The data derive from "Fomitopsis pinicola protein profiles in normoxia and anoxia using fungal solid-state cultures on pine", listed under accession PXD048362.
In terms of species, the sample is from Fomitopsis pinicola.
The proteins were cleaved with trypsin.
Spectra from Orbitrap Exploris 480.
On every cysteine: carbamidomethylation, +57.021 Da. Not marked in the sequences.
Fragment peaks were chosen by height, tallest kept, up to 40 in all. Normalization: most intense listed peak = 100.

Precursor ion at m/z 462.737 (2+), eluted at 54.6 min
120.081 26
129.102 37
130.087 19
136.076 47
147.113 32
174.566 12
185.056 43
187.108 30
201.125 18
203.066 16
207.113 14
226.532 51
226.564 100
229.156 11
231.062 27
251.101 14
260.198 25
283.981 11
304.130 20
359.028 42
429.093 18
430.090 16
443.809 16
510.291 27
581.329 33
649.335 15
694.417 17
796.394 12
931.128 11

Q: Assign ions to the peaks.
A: y1 (147.11), y2 (260.20), y4 (510.29), y5 (581.33), y6 (694.42), b2 (231.06), y1-H2O (129.10), y1-NH3 (130.09), a2 (203.07), Imm-Y (136.08)

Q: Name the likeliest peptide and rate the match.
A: DDLASYIK 0.99

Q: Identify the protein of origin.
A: mitochondrial processing peptidase (DAEQUDRAFT_767488, A0A165NLX2, Daedalea quercina), residues 205 to 212; number of other genes with the same peptide: 1.

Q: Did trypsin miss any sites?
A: No missed sites.

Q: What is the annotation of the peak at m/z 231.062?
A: m/z 231.062 represents b2, namely the first 2 residues (DD), charge 1+.

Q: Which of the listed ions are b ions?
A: b2.